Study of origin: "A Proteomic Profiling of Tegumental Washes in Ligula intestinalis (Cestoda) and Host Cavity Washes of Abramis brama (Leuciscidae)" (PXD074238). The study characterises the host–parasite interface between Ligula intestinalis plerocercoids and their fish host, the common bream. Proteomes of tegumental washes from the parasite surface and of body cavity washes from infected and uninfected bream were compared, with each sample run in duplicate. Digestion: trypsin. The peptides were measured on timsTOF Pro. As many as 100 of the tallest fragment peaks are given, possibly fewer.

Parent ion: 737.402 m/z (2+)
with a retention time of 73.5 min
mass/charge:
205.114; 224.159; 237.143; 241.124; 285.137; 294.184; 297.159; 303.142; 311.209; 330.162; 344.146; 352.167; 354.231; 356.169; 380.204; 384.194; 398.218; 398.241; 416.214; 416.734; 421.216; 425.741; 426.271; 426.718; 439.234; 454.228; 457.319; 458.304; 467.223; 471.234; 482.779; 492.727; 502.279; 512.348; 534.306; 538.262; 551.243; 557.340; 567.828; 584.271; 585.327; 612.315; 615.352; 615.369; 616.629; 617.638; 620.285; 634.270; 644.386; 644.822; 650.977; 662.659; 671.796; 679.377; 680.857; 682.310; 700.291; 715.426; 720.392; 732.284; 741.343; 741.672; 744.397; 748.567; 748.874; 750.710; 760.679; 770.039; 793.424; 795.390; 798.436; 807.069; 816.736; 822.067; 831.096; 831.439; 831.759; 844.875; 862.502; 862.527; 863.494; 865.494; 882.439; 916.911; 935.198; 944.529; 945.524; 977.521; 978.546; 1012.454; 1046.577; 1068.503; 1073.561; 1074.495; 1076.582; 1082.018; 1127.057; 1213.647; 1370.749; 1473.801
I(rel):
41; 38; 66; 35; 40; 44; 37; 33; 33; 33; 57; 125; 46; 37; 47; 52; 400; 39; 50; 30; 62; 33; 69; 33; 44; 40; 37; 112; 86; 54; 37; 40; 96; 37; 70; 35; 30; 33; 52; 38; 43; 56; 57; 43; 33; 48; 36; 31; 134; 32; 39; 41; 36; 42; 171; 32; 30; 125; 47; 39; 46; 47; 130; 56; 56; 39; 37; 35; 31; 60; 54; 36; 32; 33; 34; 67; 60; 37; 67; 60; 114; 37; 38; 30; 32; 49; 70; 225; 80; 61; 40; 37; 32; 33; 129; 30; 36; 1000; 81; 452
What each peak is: 1213.647 is y10, 1473.801 is parent, 398.218 is b3, 977.521 is y8, 680.857 is y11^2, 644.386 is y5, 1076.582 is y9, 715.426 is y6, 458.304 is y4, 862.502 is y7, 612.315 is b5, 380.204 is b3-18
Candidates:
1. LFHVDFAWILGR, probability 0.99
Mods: none; Explained intensity: 41%; Stretches of unproven order: I9-R12